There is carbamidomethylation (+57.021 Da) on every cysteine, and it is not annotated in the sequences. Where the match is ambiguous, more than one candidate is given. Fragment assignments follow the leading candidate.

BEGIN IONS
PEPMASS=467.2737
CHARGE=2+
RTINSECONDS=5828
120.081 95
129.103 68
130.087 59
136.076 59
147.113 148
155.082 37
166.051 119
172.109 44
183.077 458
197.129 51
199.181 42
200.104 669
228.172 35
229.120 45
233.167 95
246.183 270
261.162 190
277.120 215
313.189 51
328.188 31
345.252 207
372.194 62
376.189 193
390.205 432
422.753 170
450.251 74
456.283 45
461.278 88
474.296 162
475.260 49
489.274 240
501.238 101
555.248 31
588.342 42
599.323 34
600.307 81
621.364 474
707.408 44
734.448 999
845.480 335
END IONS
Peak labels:
- 120.081: immonium F
- 129.103: y1-H2O
- 130.087: y1-NH3
- 147.113: y1
- 172.109: a2
- 183.077: b2-NH3
- 200.104: b2
- 228.172: y2-H2O
- 229.120: EV internal
- 233.167: LF-CO internal
- 246.183: y2
- 261.162: LF internal
- 277.120: FE internal
- 313.189: b3
- 328.188: EVV internal
- 345.252: y3
- 372.194: LFE-H2O internal
- 376.189: FEV internal
- 390.205: LFE internal
- 422.753: y7-H2O++
- 456.283: y4-H2O
- 474.296: y4
- 475.260: FEVV internal
- 489.274: LFEV internal
- 621.364: y5
- 734.448: y6
- 845.480: y7-NH3
First choice: AQLFEVVK
ID confidence: very strong
PTMs: none | Chemical formula: C44H72N10O12 | Calculated monoisotopic mass: 932.5331 Da | Precursor mass error: -0.3 ppm | Intensity explained: 88% | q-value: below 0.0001 | Measured neutral mass: 932.533 Da | Order taken from the database: A1-Q2

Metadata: Sampled organism(s): Caenorhabditis elegans. Sample conditions: material: whole body; genotype: wild type; treatment: Pseudomonas lurida MYb11; time: 12 h post L4 (young adult); medium: peptone-free medium plates. Digested with trypsin. How were the spectra acquired? On Orbitrap Fusion Lumos, using HCD.